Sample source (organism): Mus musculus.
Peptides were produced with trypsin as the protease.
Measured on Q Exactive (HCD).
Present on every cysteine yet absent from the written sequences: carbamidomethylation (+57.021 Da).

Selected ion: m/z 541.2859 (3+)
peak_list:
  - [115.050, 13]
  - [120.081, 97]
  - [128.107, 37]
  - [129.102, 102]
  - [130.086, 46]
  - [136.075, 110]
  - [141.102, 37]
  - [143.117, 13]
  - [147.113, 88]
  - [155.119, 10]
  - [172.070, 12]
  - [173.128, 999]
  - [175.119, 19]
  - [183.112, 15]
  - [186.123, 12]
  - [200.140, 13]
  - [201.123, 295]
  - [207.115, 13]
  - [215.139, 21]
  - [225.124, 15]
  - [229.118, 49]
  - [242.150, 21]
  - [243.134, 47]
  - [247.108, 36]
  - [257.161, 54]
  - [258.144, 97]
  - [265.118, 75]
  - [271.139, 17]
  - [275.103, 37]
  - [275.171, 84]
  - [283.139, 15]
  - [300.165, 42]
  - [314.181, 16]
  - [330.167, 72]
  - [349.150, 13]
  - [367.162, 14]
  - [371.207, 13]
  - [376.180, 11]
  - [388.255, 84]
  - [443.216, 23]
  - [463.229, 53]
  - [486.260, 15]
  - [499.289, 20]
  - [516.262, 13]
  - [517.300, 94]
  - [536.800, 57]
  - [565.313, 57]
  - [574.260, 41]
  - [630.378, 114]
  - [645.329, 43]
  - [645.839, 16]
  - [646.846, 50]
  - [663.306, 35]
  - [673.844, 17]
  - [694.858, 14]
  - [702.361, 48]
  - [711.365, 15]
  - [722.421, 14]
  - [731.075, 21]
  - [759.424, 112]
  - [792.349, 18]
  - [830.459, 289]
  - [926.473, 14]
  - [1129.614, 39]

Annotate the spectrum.
m/z 129.102: y1-H2O
m/z 130.086: y1-NH3
m/z 136.075: imm Y
m/z 147.113: y1
m/z 173.128: a2
m/z 183.112: b2-H2O
m/z 201.123: b2
m/z 215.139: internal LE-CO
m/z 225.124: internal LE-H2O
m/z 242.150: internal IQ
m/z 243.134: internal LE
m/z 257.161: y2-H2O
m/z 258.144: y2-NH3
m/z 275.171: y2
m/z 300.165: internal GK(gg)
m/z 314.181: internal K(gg)A
m/z 330.167: b3
m/z 371.207: y6-H2O(2+)
m/z 388.255: y3
m/z 443.216: internal AELE
m/z 463.229: internal YGK(gg)
m/z 499.289: y4-H2O
m/z 517.300: y4
m/z 536.800: y8(2+)
m/z 565.313: y9(2+)
m/z 630.378: y5
m/z 646.846: y10(2+)
m/z 702.361: y11-H2O(2+)
m/z 711.365: y11(2+)
m/z 759.424: y6
m/z 830.459: y7
m/z 1129.614: y9

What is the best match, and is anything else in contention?
SLEYGK(gg)AELEIQK (0.99)